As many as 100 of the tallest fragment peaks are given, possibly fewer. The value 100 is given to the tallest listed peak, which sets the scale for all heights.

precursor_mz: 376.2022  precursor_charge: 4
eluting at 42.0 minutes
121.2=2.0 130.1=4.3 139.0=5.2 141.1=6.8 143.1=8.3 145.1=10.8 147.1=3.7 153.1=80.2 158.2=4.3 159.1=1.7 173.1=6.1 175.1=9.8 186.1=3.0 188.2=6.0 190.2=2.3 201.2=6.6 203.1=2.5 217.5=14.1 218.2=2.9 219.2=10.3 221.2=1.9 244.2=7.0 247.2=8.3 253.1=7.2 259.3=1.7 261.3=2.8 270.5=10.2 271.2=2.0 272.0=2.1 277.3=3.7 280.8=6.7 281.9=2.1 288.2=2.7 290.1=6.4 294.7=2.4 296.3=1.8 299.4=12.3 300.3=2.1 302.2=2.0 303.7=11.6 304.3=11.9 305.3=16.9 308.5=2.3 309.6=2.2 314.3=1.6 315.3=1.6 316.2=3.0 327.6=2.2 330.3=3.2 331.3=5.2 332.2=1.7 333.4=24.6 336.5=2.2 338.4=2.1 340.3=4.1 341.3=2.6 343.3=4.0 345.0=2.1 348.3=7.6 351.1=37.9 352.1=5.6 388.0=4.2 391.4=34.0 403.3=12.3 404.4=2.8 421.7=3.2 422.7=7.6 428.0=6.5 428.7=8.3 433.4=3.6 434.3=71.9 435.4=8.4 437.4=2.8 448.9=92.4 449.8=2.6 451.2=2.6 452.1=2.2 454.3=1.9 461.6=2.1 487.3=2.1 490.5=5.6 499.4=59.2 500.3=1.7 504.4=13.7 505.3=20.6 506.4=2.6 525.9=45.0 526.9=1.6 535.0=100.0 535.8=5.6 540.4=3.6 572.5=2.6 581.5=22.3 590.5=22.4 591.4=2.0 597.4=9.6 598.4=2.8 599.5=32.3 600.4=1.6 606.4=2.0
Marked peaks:
| m/z | ion |
|---|---|
| 535.0 | y10(2+) |
| 448.9 | y8(2+) |
| 434.3 | b1 |
| 499.4 | y9(2+) |
| 391.4 | y7(2+) |
| 333.4 | y9(3+) |
| 505.3 | b2 |
| 299.4 | y5(2+) |
| 403.3 | y3 |
| 175.1 | y1 |
| 597.4 | y5 |
| 435.4 | b1 iso1 |
| 540.4 | y4 |
| 404.4 | y3 iso1 |
| 598.4 | y5 iso1 |
| 506.4 | b2 iso1 |
Best candidate: [iTRAQ8plex]-EATDAIGHLDR
Certainty: near certain
Elemental formula: C56[13C]7H104N19[15N]O22; Theoretical neutral mass: 1500.7839 Da; Precursor mass error: -2.8 ppm; Matched intensity: 44%; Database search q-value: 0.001; Residues the ladder does not order: A5-I6, L9-D10

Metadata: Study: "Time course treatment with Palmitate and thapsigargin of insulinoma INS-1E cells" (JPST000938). Taxon: Rattus rattus. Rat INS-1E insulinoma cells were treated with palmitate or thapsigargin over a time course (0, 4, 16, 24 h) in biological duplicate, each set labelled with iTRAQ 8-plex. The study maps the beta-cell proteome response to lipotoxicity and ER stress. The sample: material: INS-1E insulinoma cells; strain: INS-1E. Protease used: trypsin. Spectra were recorded on LTQ Orbitrap Velos using CID fragmentation. Fragment masses are of low resolution, good to about 0.5 m/z.